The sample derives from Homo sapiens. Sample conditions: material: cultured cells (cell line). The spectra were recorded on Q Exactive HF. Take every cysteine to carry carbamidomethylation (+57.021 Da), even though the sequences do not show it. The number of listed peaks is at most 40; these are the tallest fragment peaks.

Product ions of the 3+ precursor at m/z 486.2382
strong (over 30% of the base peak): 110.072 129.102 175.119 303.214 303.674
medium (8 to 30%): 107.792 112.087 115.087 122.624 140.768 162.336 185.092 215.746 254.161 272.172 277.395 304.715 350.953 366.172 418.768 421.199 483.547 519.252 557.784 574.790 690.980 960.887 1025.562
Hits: unknown
Observed mass: 1455.693 Da